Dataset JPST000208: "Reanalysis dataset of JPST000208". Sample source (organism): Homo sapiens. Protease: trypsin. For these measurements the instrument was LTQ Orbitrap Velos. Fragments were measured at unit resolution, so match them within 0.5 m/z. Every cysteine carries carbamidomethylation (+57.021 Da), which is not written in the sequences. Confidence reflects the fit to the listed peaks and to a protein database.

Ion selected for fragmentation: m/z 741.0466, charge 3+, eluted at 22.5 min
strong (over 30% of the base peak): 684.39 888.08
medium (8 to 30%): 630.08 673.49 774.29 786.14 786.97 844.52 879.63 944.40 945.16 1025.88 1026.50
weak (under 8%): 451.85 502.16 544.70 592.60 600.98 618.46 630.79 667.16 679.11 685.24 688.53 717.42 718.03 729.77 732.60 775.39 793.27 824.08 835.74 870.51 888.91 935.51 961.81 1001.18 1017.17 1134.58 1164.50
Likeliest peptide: AVYISVQDKEGEKGVNNGGEK, secure, 99%
Formula: C94H153N27O35 | Calculated monoisotopic mass: 2220.1022 Da | Mass error: +7.1 ppm | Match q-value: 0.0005 | Order taken from the database: A1-V2, V6-D8, K9-E10, G11-E12, N16-G18, G19-K21
Peak annotations: 618.46: y6; 717.42: y7; 774.29: y8; 451.85: y9^2; 544.70: y11^2; 673.49: y13^2; 844.52: y16^2; 888.08: y17^2; 944.40: y18^2; 630.08: y18^3; 1026.50: y19^2; 684.39: y19^3; 945.16: b18^2; 786.14: y15-H2O^2; 775.39: y8 iso1